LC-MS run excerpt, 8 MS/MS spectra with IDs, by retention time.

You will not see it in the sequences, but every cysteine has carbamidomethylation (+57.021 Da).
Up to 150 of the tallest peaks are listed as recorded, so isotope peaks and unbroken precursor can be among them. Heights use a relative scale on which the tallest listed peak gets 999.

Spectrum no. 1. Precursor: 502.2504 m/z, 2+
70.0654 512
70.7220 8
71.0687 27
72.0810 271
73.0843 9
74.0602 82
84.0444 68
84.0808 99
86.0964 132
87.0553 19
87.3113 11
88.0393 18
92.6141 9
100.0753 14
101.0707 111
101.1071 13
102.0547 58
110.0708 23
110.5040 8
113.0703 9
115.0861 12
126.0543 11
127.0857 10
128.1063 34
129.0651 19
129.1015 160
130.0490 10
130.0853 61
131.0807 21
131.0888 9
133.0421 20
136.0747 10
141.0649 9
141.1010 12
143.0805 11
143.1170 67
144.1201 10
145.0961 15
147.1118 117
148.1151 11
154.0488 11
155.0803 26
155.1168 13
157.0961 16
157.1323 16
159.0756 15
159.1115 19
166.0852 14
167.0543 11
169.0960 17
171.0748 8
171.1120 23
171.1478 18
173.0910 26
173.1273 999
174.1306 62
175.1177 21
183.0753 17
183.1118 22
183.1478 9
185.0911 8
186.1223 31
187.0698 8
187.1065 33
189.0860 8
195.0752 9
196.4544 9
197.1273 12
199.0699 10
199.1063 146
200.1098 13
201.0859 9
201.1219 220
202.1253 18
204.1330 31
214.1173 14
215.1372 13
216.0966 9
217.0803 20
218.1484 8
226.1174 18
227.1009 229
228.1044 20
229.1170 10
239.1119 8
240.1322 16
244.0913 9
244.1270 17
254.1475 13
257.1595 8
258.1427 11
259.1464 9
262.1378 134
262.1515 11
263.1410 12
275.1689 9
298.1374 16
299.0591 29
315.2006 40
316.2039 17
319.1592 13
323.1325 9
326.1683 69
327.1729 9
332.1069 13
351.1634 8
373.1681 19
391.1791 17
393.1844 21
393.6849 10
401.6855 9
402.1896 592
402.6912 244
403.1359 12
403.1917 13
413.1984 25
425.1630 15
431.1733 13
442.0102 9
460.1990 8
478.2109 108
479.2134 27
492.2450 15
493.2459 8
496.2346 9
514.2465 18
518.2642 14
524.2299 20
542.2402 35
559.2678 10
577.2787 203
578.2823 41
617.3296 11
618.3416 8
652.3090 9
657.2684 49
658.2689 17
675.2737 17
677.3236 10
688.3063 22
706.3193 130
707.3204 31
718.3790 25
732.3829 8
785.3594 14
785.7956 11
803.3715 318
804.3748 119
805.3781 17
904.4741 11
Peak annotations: 147.1118: y1 +K, 262.1378: y2 +D, 391.1791: y3 +E, 478.2109: y4 +S, 577.2787: y5 +V, 706.3193: y6 +E, 803.3715: y7 +P, 402.1896: y7(2+), 201.1219: b2 +TV, 129.1015: y1-H2O, 130.0853: y1-NH3, 244.1270: y2-H2O, 373.1681: y3-H2O, 460.1990: y4-H2O, 559.2678: y5-H2O, 688.3063: y6-H2O, 785.3594: y7-H2O, 393.1844: y7-H2O(2+), 183.1118: b2-H2O, 74.0602: a1, 173.1273: a2, 159.1115: int(VS-CO), 169.0960: int(VS-H2O), 187.1065: int(VS), 189.0860: int(SE-CO), 197.1273: int(VP), 199.0699: int(SE-H2O), 199.1063: int(PE-CO), 217.0803: int(SE), 227.1009: int(PE), 229.1170: int(EV), 326.1683: int(VPE), 332.1069: int(SED), 413.1984: int(PEVS), 431.1733: int(VSED), 542.2402: int(PEVSE), 657.2684: int(PEVSED), 70.0654: immonium P, 72.0810: immonium V, 84.0444: immonium E-H2O, 84.0808: immonium K-NH3, 88.0393: immonium D, 101.1071: immonium K, 102.0547: immonium E, 71.0687: immonium P 13C, 73.0843: immonium V 13C, 131.0888: y1-NH3 13C, 148.1151: y1 13C, 174.1306: a2 13C, 200.1098: int(PE-CO) 13C, 202.1253: b2 13C, 228.1044: int(PE) 13C, 263.1410: y2 13C, 327.1729: int(VPE) 13C, 393.6849: y7-H2O(2+) 13C, 402.6912: y7(2+) 13C, 403.1917: y7(2+) 13C2, 479.2134: y4 13C, 578.2823: y5 13C, 658.2689: int(PEVSED) 13C, 707.3204: y6 13C, 804.3748: y7 13C, 805.3781: y7 13C2
Proposed peptide: TVPEVSEDK
Probability correct: 99%

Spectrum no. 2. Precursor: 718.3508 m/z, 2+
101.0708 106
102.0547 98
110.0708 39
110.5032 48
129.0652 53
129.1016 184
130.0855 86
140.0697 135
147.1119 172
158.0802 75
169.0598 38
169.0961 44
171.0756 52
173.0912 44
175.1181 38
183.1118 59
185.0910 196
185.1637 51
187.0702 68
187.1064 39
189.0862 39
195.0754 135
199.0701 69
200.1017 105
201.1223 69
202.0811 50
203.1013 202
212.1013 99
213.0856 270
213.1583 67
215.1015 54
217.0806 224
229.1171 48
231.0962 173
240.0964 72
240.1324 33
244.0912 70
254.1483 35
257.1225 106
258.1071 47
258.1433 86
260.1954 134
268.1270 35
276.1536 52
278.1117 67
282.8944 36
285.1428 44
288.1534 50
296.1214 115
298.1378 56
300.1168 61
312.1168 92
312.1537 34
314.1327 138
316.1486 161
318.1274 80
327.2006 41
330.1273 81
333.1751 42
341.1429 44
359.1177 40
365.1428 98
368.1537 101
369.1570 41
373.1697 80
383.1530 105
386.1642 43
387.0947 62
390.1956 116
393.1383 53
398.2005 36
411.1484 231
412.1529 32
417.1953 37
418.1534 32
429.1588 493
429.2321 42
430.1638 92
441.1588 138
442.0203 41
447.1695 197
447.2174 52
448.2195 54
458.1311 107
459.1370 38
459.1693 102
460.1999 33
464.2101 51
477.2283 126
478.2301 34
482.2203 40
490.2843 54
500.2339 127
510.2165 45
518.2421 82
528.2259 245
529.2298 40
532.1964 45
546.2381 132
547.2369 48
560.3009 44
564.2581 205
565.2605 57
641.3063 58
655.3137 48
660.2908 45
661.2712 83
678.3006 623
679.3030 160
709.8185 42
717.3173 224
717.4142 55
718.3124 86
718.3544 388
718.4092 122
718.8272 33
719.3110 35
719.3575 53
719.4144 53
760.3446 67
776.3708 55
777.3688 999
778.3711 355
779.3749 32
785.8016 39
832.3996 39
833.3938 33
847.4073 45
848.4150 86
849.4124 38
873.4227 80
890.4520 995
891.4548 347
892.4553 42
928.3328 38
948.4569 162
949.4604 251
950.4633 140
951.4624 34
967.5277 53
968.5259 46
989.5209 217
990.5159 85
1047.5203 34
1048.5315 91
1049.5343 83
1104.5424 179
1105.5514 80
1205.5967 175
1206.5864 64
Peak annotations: 147.1119: y1 +K, 276.1536: y2 +E, 390.1956: y3 +N, 477.2283: y4 +S, 564.2581: y5 +S, 678.3006: y6 +N, 777.3688: y7 +V, 890.4520: y8 +I, 989.5209: y9 +V, 1104.5424: y10 +D, 1205.5967: y11 +T, 231.0962: b2 +ET, 447.1695: b4 +TD, 546.2381: b5 +V, 129.1016: y1-H2O, 130.0855: y1-NH3, 258.1433: y2-H2O, 373.1697: y3-NH3, 460.1999: y4-NH3, 660.2908: y6-H2O, 661.2712: y6-NH3, 760.3446: y7-NH3, 873.4227: y8-NH3, 213.0856: b2-H2O, 314.1327: b3-H2O, 429.1588: b4-H2O, 528.2259: b5-H2O, 641.3063: b6-H2O, 102.0547: a1, 203.1013: a2, 518.2421: a5, 185.1637: int(VI-CO), 187.1064: int(DV-CO), 189.0862: int(TD-CO), 199.0701: int(TD-H2O), 202.0811: int(NS), 213.1583: int(VI), 215.1015: int(DV), 217.0806: int(TD), 244.0912: int(NE), 298.1378: int(TDV-H2O), 300.1168: int(TTD-H2O), 316.1486: int(TDV), 318.1274: int(TTD), 327.2006: int(IVN), 417.1953: int(TTDV), 418.1534: int(SSNE), 429.2321: int(TDVI), 430.1638: b4-H2O 13C, 478.2301: y4 13C, 529.2298: b5-H2O 13C, 547.2369: b5 13C, 565.2605: y5 13C, 679.3030: y6 13C, 778.3711: y7 13C, 779.3749: y7 13C2, 891.4548: y8 13C, 892.4553: y8 13C2, 990.5159: y9 13C, 1105.5514: y10 13C
Proposed peptide: ETTDVIVNSSNEK
Probability correct: 99%

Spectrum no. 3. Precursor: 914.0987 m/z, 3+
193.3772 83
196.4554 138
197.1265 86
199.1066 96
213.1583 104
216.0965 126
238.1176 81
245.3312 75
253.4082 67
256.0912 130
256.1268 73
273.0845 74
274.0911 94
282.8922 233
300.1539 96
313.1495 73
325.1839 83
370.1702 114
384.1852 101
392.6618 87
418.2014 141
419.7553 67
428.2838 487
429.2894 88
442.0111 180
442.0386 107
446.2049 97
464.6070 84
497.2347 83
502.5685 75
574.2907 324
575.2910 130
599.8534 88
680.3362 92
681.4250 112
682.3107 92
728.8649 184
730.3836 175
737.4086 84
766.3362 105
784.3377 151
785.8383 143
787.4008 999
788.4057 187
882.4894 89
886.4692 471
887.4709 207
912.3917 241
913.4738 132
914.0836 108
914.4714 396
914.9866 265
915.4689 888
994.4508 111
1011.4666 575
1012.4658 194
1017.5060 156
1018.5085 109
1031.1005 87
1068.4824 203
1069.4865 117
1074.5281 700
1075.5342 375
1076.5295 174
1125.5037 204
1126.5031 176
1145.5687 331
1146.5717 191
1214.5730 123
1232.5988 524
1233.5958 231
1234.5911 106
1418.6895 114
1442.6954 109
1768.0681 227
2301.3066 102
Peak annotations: 418.2014: y4, 574.2907: y6 +GV, 730.3836: y8 +GV, 787.4008: y9 +G, 886.4692: y10 +V, 1017.5060: y11 +M, 1074.5281: y12 +G, 1145.5687: y13 +A, 1232.5988: y14 +S, 784.3377: b7, 912.3917: b8 +Q, 1011.4666: b9 +V, 1068.4824: b10 +G, 1125.5037: b11 +G, 199.1066: int(PT), 216.0965: int(SQ), 238.1176: int(GPT-H2O), 256.1268: int(GPT), 313.1495: int(GGPT), 384.1852: int(PTGQ), 575.2910: y6 13C, 788.4057: y9 13C, 887.4709: y10 13C, 1012.4658: b9 13C, 1018.5085: y11 13C, 1069.4865: b10 13C, 1075.5342: y12 13C, 1076.5295: y12 13C2, 1126.5031: b11 13C, 1146.5717: y13 13C, 1233.5958: y14 13C, 1234.5911: y14 13C2
Proposed peptide: SVMNHSQQVGGPTGQSAGMVGGVGVGGER
Probability correct: 99%

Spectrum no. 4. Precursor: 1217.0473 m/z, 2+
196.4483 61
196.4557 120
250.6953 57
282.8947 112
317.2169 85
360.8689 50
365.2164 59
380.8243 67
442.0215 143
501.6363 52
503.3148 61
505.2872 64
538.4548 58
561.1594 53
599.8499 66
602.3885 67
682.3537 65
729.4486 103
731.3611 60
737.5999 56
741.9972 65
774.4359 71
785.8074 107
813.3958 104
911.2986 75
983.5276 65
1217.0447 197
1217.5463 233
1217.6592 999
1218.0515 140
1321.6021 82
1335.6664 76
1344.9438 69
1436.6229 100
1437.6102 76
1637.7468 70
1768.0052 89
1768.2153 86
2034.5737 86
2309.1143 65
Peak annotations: 317.2169: y3 +GIK, 503.3148: y5 +SV, 602.3885: y6 +V, 774.4359: y8 +GD, 1321.6021: y14, 1436.6229: y15 +D, 1217.0447: prec(2+), 1217.5463: prec(2+) 13C, 1218.0515: prec(2+) 13C2
Proposed peptide: ANEPTHFTVDCSGAGDGDVSVGIK
Probability correct: 90%

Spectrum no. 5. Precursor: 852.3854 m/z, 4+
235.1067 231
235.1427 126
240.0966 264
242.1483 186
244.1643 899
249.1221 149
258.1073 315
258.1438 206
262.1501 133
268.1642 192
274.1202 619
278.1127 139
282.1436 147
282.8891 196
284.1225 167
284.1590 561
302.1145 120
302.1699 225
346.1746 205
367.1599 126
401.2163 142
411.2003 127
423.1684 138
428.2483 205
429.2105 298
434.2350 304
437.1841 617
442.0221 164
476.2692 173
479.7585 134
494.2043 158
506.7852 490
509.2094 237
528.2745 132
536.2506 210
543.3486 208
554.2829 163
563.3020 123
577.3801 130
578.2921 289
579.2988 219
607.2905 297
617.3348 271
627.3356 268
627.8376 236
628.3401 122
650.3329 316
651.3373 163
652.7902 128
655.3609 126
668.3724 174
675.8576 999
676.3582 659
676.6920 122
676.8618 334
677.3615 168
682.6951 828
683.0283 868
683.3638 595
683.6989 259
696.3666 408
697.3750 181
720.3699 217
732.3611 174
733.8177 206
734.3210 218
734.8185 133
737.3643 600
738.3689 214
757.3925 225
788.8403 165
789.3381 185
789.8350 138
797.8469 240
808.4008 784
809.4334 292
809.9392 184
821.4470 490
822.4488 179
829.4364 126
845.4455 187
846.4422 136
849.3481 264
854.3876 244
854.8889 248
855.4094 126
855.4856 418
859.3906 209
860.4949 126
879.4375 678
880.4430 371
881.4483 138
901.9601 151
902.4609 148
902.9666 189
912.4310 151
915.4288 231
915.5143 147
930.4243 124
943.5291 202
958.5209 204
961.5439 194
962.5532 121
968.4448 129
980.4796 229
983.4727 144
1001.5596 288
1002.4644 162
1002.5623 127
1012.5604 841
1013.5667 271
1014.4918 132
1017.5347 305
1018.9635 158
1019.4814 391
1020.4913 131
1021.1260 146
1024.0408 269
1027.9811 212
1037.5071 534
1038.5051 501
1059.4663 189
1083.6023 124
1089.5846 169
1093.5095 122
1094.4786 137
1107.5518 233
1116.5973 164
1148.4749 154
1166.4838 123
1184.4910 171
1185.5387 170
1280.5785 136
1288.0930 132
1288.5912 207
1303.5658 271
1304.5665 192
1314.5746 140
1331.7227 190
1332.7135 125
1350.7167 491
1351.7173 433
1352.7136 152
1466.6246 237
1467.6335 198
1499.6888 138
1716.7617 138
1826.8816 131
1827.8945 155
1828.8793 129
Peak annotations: 262.1501: y2 +SR, 434.2350: y4 +TA, 757.3925: y7 +SHV, 1014.4918: y9 +QE, 1303.5658: y11 +CE, 1466.6246: y12 +Y, 733.8177: y12(2+), 797.8469: y13(2+) +Q, 854.3876: y14(2+) +L, 968.4448: y16(2+) +DL, 1018.9635: y17(2+) +T, 509.2094: b5, 734.3210: b7 +PQ, 849.3481: b8 +D, 1184.4910: b11 +FTS, 788.8403: y13-H2O(2+), 789.3381: y13-NH3(2+), 1166.4838: b11-H2O, 789.8350: y13-NH3(2+) 13C, 854.8889: y14(2+) 13C, 1304.5665: y11 13C, 1467.6335: y12 13C
Proposed peptide: AAHDNPQDFTSWTDLLQYCEQESHVTASR
Probability correct: 90%

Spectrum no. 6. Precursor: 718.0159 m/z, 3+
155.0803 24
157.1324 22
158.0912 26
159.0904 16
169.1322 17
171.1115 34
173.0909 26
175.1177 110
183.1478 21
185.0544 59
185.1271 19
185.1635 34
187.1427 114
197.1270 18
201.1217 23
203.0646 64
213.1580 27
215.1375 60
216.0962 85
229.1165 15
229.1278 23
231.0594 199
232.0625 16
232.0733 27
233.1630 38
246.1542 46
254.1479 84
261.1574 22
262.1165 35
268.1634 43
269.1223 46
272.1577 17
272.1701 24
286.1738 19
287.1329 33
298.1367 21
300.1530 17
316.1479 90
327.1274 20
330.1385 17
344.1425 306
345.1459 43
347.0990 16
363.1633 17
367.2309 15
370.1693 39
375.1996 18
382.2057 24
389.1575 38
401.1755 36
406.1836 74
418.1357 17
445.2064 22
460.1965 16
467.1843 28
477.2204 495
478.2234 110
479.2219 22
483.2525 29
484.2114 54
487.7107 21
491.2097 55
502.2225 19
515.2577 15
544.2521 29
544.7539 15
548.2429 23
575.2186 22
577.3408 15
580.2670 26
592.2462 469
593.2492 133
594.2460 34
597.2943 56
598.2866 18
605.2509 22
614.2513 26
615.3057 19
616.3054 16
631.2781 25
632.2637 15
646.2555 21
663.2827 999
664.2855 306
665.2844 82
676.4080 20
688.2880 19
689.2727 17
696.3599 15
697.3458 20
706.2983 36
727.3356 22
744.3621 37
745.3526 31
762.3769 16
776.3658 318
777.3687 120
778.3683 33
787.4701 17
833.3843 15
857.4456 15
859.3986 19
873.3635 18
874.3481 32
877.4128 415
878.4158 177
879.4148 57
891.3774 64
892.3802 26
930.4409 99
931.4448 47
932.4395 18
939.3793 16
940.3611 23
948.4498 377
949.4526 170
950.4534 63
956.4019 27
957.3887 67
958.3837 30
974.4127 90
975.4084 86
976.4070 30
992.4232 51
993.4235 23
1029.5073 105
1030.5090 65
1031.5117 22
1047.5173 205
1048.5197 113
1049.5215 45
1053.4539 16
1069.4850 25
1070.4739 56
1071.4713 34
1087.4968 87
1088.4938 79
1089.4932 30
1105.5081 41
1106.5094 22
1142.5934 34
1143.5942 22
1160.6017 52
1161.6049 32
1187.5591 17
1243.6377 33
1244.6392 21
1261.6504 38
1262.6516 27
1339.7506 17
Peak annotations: 175.1177: y1 +R, 246.1542: y2 +A, 406.1836: y3 +C, 477.2204: y4 +A, 592.2462: y5 +D, 663.2827: y6 +A, 776.3658: y7 +L, 877.4128: y8 +T, 948.4498: y9 +A, 1047.5173: y10 +V, 1160.6017: y11 +I, 1261.6504: y12 +T, 231.0594: b2 +DD, 344.1425: b3 +L, 491.2097: b4 +F, 605.2509: b5 +N, 706.2983: b6 +T, 891.3774: b8 +NA, 992.4232: b9 +T, 1105.5081: b10 +I, 158.0912: y1-NH3, 229.1278: y2-NH3, 389.1575: y3-NH3, 460.1965: y4-NH3, 575.2186: y5-NH3, 646.2555: y6-NH3, 859.3986: y8-H2O, 930.4409: y9-H2O, 1029.5073: y10-H2O, 515.2577: y10-H2O(2+), 1142.5934: y11-H2O, 1243.6377: y12-H2O, 688.2880: b6-H2O, 689.2727: b6-NH3, 873.3635: b8-H2O, 874.3481: b8-NH3, 974.4127: b9-H2O, 1087.4968: b10-H2O, 1187.5591: b11-NH3, 203.0646: a2, 316.1479: a3, 155.0803: int(AT-H2O), 157.1324: int(LA-CO), 171.1115: int(VA), 173.0909: int(AT), 185.1271: int(LA), 185.1635: int(IV-CO), 187.1427: int(TI-CO), 197.1270: int(TI-H2O), 201.1217: int(DL-CO), 213.1580: int(IV), 215.1375: int(TI), 216.0962: int(NT), 229.1165: int(DL), 232.0733: int(AC), 233.1630: int(LF-CO), 254.1479: int(VAT-H2O), 261.1574: int(LF), 262.1165: int(FN), 268.1634: int(ATI-H2O), 269.1223: int(TNA-H2O), 272.1577: int(VAT), 286.1738: int(ATI), 287.1329: int(TNA), 300.1530: int(LAD), 330.1385: int(NTN), 347.0990: int(DAC), 363.1633: int(FNT), 375.1996: int(LFN), 401.1755: int(NTNA), 418.1357: int(ADAC), 232.0625: b2 13C, 345.1459: b3 13C, 478.2234: y4 13C, 593.2492: y5 13C, 664.2855: y6 13C, 665.2844: y6 13C2, 777.3687: y7 13C, 778.3683: y7 13C2, 878.4158: y8 13C, 879.4148: y8 13C2, 892.3802: b8 13C, 931.4448: y9-H2O 13C, 949.4526: y9 13C, 950.4534: y9 13C2, 975.4084: b9-H2O 13C, 976.4070: b9-H2O 13C2, 993.4235: b9 13C, 1030.5090: y10-H2O 13C, 1031.5117: y10-H2O 13C2, 1048.5197: y10 13C, 1049.5215: y10 13C2, 1088.4938: b10-H2O 13C, 1089.4932: b10-H2O 13C2, 1106.5094: b10 13C, 1143.5942: y11-H2O 13C, 1161.6049: y11 13C, 1244.6392: y12-H2O 13C, 1262.6516: y12 13C
Proposed peptide: DDLFNTNATIVATLADACAR
Probability correct: 99%

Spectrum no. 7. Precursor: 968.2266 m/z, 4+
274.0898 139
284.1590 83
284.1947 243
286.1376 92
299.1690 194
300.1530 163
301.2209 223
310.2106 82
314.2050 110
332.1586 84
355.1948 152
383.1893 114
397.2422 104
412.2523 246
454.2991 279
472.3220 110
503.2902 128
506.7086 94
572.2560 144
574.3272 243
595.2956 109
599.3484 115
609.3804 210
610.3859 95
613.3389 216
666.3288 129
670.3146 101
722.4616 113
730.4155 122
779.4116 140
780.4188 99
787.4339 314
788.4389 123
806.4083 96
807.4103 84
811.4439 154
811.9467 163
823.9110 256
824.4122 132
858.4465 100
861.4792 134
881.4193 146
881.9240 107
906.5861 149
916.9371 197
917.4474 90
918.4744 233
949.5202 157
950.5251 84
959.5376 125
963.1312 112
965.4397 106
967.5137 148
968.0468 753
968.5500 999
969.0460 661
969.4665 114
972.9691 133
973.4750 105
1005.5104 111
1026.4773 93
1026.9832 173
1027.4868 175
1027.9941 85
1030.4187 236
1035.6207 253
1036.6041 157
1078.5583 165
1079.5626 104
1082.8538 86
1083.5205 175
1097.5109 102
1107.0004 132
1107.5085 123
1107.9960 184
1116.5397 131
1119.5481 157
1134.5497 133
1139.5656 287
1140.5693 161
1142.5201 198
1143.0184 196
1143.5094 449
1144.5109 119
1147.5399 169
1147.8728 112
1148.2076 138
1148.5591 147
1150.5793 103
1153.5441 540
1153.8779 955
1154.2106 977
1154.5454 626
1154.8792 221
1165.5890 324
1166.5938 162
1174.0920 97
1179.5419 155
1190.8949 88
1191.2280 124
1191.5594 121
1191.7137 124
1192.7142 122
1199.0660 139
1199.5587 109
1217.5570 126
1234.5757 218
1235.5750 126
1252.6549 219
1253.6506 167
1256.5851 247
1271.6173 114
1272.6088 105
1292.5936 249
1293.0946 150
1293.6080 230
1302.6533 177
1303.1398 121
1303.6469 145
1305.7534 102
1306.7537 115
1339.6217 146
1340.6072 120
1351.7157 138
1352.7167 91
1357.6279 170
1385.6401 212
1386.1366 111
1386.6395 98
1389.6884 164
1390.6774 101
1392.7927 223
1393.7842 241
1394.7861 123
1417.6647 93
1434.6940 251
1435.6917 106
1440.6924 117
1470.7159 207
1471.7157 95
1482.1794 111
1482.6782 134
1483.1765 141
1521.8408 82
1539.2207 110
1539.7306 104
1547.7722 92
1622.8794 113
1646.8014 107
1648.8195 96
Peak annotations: 595.2956: y4, 666.3288: y5 +A, 779.4116: y6 +L, 949.5202: y8 +AV, 1078.5583: y9 +E, 1165.5890: y10 +S, 1302.6533: y11 +H, 1389.6884: y12 +S, 1646.8014: y15 +GSL, 823.9110: y15(2+), 881.4193: y16(2+) +D, 916.9371: y17(2+) +A, 1026.9832: y19(2+) +GY, 1107.0004: y20(2+) +C, 1142.5201: y21(2+) +A, 1199.0660: y22(2+) +L, 1482.1794: y28(2+), 1082.8538: y31(3+) +GII, 1153.5441: y33(3+) +PD, 284.1947: b3 +LGL, 412.2523: b4 +Q, 1148.5591: y10-NH3, 286.1376: int(DGI), 299.1690: int(GLQ), 300.1530: int(GEL), 383.1893: int(PDGI), 780.4188: y6 13C, 824.4122: y15(2+) 13C, 881.9240: y16(2+) 13C, 950.5251: y8 13C, 1027.4868: y19(2+) 13C, 1027.9941: y19(2+) 13C2, 1079.5626: y9 13C, 1107.5085: y20(2+) 13C, 1143.0184: y21(2+) 13C, 1153.8779: y33(3+) 13C, 1154.2106: y33(3+) 13C2, 1154.5454: y33(3+) 13C3, 1166.5938: y10 13C, 1199.5587: y22(2+) 13C, 1303.6469: y11 13C, 1482.6782: y28(2+) 13C, 1483.1765: y28(2+) 13C2
Proposed peptide: LGLQPDGIIGHSVGELACGYADGSLSHSEAVLAAYWR
Probability correct: 99%

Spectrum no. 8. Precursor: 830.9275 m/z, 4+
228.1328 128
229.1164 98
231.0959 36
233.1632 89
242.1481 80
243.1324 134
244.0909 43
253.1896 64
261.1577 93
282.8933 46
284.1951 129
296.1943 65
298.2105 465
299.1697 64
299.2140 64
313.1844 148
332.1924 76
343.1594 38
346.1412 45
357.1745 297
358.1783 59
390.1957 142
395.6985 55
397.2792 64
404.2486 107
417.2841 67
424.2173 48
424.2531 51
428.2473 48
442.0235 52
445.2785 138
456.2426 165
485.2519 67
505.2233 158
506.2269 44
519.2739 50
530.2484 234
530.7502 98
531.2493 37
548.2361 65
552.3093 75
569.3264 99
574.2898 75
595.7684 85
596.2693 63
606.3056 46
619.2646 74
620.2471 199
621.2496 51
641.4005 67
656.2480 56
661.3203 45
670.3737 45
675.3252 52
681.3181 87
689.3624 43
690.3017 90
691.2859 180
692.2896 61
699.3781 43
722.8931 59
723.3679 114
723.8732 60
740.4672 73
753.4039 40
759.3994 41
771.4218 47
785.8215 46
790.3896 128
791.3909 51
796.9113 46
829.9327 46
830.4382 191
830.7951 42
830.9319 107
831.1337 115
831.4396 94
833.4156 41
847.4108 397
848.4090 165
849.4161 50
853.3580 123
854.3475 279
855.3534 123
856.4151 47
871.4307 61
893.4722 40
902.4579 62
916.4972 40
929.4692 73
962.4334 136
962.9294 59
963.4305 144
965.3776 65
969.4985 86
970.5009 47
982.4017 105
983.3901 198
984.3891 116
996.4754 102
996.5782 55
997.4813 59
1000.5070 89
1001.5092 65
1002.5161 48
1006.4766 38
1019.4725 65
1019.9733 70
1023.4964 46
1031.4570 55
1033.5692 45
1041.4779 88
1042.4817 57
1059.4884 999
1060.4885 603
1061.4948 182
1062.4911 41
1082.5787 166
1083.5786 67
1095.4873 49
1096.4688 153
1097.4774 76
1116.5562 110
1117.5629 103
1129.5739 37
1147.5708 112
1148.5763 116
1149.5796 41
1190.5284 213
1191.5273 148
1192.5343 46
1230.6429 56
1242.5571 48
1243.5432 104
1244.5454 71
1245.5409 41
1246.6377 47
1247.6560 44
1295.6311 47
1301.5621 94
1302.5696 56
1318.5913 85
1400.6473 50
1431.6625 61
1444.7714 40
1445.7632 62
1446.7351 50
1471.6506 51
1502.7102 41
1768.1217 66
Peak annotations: 404.2486: y4, 519.2739: y5 +D, 606.3056: y6 +S, 790.3896: y8 +PS, 395.6985: y8(2+), 847.4108: y9 +G, 962.4334: y10 +D, 1059.4884: y11 +P, 530.2484: y11(2+), 1190.5284: y12 +M, 595.7684: y12(2+), 1318.5913: y13 +Q, 1431.6625: y14 +L, 1502.7102: y15 +A, 298.2105: b3 +ALI, 445.2785: b4 +F, 641.4005: b6 +PV, 740.4672: b7 +V, 996.5782: b9 +QQ, 1444.7714: b13, 675.3252: y7-H2O, 1041.4779: y11-H2O, 1301.5621: y13-NH3, 856.4151: y17-H2O(2+), 417.2841: a4, 296.1943: int(PVV), 299.1697: int(VQA), 313.1844: int(QAL), 424.2531: int(PVVQ), 552.3093: int(PVVQQ), 699.3781: int(PVVQQF), 299.2140: b3 13C, 530.7502: y11(2+) 13C, 531.2493: y11(2+) 13C2, 596.2693: y12(2+) 13C, 791.3909: y8 13C, 848.4090: y9 13C, 849.4161: y9 13C2, 963.4305: y10 13C, 1042.4817: y11-H2O 13C, 1060.4885: y11 13C, 1061.4948: y11 13C2, 1062.4911: y11 13C3, 1191.5273: y12 13C, 1192.5343: y12 13C2, 1302.5696: y13-NH3 13C, 1445.7632: b13 13C
Proposed peptide: ALIFPVVQQFTEAFVQALQMPDGPSSDSGLK
Probability correct: 99%

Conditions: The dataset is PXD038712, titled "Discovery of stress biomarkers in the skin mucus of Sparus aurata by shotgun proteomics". The biological material was derived from Sparus aurata. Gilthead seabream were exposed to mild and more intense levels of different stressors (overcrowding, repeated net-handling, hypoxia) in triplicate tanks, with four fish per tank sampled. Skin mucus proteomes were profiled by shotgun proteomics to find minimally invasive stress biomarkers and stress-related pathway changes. Protease: trypsin. Mass spectrometer used: Q Exactive.